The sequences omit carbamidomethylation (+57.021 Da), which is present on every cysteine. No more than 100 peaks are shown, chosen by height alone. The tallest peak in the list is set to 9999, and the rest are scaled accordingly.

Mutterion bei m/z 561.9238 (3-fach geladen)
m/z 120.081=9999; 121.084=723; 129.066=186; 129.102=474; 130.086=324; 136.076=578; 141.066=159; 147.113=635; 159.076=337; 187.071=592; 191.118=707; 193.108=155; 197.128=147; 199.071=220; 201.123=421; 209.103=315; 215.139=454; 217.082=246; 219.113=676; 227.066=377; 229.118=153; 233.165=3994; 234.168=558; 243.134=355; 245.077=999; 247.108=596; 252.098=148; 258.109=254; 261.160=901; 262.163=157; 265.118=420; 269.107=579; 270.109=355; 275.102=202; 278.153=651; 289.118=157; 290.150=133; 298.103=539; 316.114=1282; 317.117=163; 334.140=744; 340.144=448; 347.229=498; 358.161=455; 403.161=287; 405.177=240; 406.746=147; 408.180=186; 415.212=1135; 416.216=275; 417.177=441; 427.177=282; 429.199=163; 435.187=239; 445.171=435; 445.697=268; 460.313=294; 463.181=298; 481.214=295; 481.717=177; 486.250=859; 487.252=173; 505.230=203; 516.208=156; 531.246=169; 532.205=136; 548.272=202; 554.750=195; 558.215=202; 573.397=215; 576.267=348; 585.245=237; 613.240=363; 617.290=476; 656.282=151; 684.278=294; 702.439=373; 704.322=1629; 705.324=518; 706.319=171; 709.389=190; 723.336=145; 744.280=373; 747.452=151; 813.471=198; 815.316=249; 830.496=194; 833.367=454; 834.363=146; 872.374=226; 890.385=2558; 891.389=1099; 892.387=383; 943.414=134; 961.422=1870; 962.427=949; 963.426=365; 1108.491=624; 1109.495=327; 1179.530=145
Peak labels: 147.113 y1, 278.153 y2, 415.212 y3, 486.250 y4, 617.290 y5, 704.322 y6, 833.367 y7, 890.385 y8, 445.697 y8 2+, 961.422 y9, 481.214 y9 2+, 1108.491 y10, 554.750 y10 2+, 1179.530 y11, 261.160 b2, 505.230 b4, 576.267 b5, 723.336 b6, 129.102 y1-H2O, 130.086 y1-NH3, 408.180 y7-H2O 2+, 872.374 y8-H2O, 943.414 y9-H2O, 233.165 a2, 548.272 a5, 129.066 int. AG, 159.076 int. DA-CO, 187.071 int. DA, 191.118 int. AF-CO, 199.071 int. ES-H2O, 209.103 int. AH, 215.139 int. LE-CO, 217.082 int. ES, 219.113 int. AF, 227.066 int. ED-H2O, 243.134 int. LE, 245.077 int. ED, 258.109 int. AGE, 269.107 int. HM, 290.150 int. AFA, 298.103 int. EDA-H2O, 316.114 int. EDA, 334.140 int. DAF, 340.144 int. MAH, 358.161 int. LED, 405.177 int. DAFA, 427.177 int. SMAH, 429.199 int. LEDA, 463.181 int. EDAF, 120.081 immonium F, 121.084 immonium F isotope, 234.168 a2 isotope, 262.163 b2 isotope, 317.117 int. EDA isotope, 416.216 y3 isotope, 481.717 y9 2+ isotope, 487.252 y4 isotope, 705.324 y6 isotope, 834.363 y7 isotope, 891.389 y8 isotope, 892.387 y8 2nd isotope, 962.427 y9 isotope, 963.426 y9 2nd isotope, 1109.495 y10 isotope
Proposed peptide: FLEDAFAGESMAHMK (prob. 0.99)
Modified residues: none
Error: +3.7 ppm
Bonds covered: 12 of 14
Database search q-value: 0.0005
Taxon: Coprothermobacter proteolyticus

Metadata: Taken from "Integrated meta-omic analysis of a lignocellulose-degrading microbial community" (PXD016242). Sample details: organism: SEM1b microbial consortium (Ruminiclostridium thermocellum, Coprothermobacter proteolyticus, Methanothermobacter thermautotrophicus and others); material: cells from culture; medium: spruce cellulose medium; time: 13 h. The protease here was trypsin. MS2 spectra: HCD, acquired on Q Exactive.